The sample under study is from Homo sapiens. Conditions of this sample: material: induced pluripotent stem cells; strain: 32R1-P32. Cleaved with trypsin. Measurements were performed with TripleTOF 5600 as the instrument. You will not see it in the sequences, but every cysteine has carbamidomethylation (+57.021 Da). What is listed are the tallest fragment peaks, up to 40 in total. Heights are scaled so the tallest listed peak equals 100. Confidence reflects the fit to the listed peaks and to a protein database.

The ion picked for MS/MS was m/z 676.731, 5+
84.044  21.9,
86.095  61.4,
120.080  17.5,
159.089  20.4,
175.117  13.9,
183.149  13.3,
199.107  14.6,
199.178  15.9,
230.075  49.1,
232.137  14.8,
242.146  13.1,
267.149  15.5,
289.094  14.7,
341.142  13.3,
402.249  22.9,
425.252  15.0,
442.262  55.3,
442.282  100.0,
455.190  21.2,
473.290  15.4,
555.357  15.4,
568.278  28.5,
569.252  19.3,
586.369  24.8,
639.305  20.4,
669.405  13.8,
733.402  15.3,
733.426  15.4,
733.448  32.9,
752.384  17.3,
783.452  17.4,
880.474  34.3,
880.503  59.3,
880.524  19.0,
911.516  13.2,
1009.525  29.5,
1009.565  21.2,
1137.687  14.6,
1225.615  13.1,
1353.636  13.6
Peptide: ETGANLAICQWGFDDEANHLLLQNNLPAVR, probability 90%
Modifications: only the fixed ones; Measured neutral mass: 3378.619 Da
Marked peaks:
84.044	immonium E-H2O
86.095	immonium L/I
120.080	immonium F
159.089	immonium W
175.117	y(1)+
341.142	b(4)-H2O+
425.252	y(4)-NH3+
442.282	y(4)+
455.190	b(5)-H2O+
555.357	y(5)+
568.278	b(6)-H2O+
569.252	b(6)-NH3+
639.305	b(7)-H2O+
669.405	y(6)+
752.384	b(8)-H2O+
783.452	y(7)+
911.516	y(8)+
1137.687	y(10)+
1225.615	y(21)++
1353.636	y(23)-NH3++